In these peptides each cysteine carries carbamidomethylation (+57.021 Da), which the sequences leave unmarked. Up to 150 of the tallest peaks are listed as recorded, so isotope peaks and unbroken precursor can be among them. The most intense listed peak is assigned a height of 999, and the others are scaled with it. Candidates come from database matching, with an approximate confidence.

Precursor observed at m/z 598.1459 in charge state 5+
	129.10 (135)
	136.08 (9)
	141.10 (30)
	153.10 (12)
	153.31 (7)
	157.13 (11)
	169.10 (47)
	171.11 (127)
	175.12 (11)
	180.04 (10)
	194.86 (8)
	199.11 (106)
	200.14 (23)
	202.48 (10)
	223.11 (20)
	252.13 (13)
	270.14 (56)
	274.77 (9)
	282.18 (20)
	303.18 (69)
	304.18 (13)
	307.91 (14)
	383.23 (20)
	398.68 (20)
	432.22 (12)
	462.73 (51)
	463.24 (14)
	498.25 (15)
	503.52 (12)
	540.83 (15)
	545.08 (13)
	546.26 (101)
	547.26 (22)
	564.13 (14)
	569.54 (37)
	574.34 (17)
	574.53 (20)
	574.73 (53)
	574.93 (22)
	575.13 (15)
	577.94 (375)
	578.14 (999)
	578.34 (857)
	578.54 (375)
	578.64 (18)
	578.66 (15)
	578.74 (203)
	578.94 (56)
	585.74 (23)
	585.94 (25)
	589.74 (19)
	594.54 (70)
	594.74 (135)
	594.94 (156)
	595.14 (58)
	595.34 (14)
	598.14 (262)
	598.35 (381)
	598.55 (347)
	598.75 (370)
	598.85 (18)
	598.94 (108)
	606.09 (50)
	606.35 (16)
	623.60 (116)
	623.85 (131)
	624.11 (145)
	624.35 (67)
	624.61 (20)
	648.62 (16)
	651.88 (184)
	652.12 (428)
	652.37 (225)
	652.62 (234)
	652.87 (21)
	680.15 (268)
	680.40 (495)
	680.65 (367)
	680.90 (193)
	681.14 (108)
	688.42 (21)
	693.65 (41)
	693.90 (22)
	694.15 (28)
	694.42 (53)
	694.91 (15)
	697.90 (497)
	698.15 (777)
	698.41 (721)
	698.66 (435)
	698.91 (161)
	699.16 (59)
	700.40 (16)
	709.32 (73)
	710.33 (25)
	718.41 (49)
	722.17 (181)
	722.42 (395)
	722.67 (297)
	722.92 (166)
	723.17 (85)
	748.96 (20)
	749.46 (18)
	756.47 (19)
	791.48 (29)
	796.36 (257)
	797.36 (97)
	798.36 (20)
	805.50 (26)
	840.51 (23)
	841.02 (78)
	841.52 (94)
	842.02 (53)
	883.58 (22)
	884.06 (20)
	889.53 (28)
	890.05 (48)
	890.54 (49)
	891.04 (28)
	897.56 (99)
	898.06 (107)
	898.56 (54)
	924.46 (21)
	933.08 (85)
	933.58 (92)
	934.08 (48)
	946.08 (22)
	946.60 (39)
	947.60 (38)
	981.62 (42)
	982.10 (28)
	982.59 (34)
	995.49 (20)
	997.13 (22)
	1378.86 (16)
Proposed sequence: TPALIALRYQLQRGVVVLAKSYNEQR [90%]
Modifications: none
Molecular formula: C134H224N40O37
Monoisotopic mass: 2985.6876 Da
Error: +1.8 ppm
Share of listed intensity explained: 37%
Observed mass: 2985.693 Da
Residues the ladder does not order: I5-L18
Interpreted peaks: 136.08 = Imm-Y, 171.11 = a2, 175.12 = y1, 199.11 = b2, 252.13 = b3-H2O, 270.14 = b3, 303.18 = y2, 304.18 = y2 isotope, 383.23 = b4, 398.68 = y6 2+, 432.22 = y3, 462.73 = y7 2+, 498.25 = y8 2+, 546.26 = y4, 547.26 = y4 isotope, 577.94 = y25 5+, 578.14 = y25 5+ isotope, 578.34 = y25 5+ 2nd isotope, 578.54 = y25 5+ 3rd isotope, 594.54 = parent-H2O 5+, 594.74 = parent-NH3 5+, 594.94 = parent-NH3 5+ isotope, 595.14 = parent-NH3 5+ 2nd isotope, 595.34 = parent-NH3 5+ 3rd isotope, 598.14 = parent 5+, 598.35 = parent 5+ isotope, 598.55 = parent 5+ 2nd isotope, 598.75 = parent 5+ 3rd isotope, 688.42 = b19 3+, 709.32 = y5, 710.33 = y5 isotope, 796.36 = y6, 797.36 = y6 isotope, 798.36 = y6 2nd isotope, 924.46 = y7, 995.49 = y8

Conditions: The origin of the sample is Homo sapiens. The protein sample was treated with trypsin for digestion. Precursors were fragmented using HCD.